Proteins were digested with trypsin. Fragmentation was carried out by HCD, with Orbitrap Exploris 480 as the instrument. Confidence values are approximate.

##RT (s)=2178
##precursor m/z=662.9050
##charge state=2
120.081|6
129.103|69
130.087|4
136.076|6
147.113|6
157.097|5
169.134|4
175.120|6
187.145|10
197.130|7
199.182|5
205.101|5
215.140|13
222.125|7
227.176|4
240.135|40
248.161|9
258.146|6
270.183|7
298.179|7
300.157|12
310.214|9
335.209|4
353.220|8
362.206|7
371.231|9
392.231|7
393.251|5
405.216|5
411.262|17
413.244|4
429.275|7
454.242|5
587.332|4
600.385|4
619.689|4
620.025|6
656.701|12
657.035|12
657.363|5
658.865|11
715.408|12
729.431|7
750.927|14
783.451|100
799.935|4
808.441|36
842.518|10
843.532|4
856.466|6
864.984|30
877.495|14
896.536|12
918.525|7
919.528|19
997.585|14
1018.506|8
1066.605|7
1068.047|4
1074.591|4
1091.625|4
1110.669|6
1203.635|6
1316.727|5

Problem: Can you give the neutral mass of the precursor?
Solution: From (m/z − 1.00728) × 2 we get 1323.795 Da.

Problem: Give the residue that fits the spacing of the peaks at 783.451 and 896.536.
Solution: Difference 113.085, in line with leucine or isoleucine (L/I) (residue mass 113.084).

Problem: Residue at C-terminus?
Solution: Arginine [R].

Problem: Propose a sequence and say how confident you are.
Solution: LTLTLPVLNNAR (99%)

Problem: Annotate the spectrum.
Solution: 175.12 y1 | 587.33 y5 | 783.45 y7 | 392.23 y7++ | 896.54 y8 | 997.59 y9 | 1110.67 y10 | 215.14 b2 | 429.28 b4 | 197.13 b2-H2O | 310.21 b3-H2O | 411.26 b4-H2O | 187.15 a2

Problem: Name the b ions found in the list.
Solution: b2 and b4.

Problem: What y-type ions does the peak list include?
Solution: y1, y5, y7, y8, y9 and y10.

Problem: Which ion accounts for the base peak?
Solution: Ion y7 is the peak at m/z 783.451: the last 7 residues (PVLNNAR), charge 1+.

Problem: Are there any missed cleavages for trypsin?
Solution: Count: 0.